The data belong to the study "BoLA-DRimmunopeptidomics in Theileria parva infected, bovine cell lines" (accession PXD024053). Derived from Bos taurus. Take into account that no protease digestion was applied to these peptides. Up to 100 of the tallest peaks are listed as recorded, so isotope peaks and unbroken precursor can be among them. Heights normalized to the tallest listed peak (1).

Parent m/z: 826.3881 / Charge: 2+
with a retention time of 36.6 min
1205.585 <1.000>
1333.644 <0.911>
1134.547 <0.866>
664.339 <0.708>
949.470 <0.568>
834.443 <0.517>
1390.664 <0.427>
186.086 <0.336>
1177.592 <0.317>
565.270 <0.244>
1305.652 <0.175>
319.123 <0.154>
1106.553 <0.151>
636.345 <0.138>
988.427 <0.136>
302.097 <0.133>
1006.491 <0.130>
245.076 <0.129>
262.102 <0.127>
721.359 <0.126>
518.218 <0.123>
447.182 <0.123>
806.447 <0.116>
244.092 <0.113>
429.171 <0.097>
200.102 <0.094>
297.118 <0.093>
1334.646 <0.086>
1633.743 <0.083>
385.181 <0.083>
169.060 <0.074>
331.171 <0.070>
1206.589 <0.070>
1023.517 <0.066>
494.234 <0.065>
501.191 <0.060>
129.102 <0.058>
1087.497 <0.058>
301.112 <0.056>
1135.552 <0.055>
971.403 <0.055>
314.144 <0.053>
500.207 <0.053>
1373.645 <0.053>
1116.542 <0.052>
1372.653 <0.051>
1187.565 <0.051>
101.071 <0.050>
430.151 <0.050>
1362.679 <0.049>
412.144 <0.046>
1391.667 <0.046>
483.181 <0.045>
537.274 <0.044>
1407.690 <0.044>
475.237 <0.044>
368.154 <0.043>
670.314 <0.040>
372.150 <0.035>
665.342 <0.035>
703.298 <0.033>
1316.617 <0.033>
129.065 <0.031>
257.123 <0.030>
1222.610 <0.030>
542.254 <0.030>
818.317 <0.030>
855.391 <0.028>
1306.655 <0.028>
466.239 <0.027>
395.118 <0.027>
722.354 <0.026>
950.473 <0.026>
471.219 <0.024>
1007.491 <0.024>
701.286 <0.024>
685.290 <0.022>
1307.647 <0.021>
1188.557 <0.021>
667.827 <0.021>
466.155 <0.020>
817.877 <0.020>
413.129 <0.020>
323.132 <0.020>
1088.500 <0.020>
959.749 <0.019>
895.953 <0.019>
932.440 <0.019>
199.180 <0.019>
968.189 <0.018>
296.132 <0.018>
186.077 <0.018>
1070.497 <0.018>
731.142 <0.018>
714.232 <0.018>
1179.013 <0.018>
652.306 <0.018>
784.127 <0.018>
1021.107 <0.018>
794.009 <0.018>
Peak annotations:
262.102,y2
319.123,y3
447.182,y4
518.218,y5
703.298,y7
818.317,y8
988.427,y10
1087.497,y11
331.171,b3
494.234,b4
565.270,b5
664.339,b6
721.359,b7
834.443,b8
949.470,b9
475.237,b9^2
1006.491,b10
1134.547,b11
1205.585,b12
1333.644,b13
1390.664,b14
244.092,y2-H2O
245.076,y2-NH3
301.112,y3-H2O
302.097,y3-NH3
429.171,y4-H2O
430.151,y4-NH3
500.207,y5-H2O
501.191,y5-NH3
685.290,y7-H2O
971.403,y10-NH3
314.144,b3-NH3
932.440,b9-NH3
1116.542,b11-H2O
1187.565,b12-H2O
1316.617,b13-NH3
1372.653,b14-H2O
1373.645,b14-NH3
466.239,a4
537.274,a5
636.345,a6
806.447,a8
1106.553,a11
1177.592,a12
1305.652,a13
1362.679,a14
817.877,prec-NH3^2
186.086,int. GQ
200.102,int. QA
257.123,int. GQA
372.150,int. DGQA
385.181,int. GQAQ
101.071,immonium Q
665.342,b6 isotope
950.473,b9 isotope
1007.491,b10 isotope
1088.500,y11 isotope
1135.552,b11 isotope
1206.589,b12 isotope
1306.655,a13 isotope
1307.647,a13 2nd isotope
1334.646,b13 isotope
1391.667,b14 isotope
Proposed peptide: SSRYAVGLDGQAQGQD - secure, 99%
Modified residues: none | Cleavages seen: 12 of 15 | Protein: spleen exonuclease (PLD4, A0AAA9RYQ6) | Protein positions: 648-663 | Observed mass: 1650.762 Da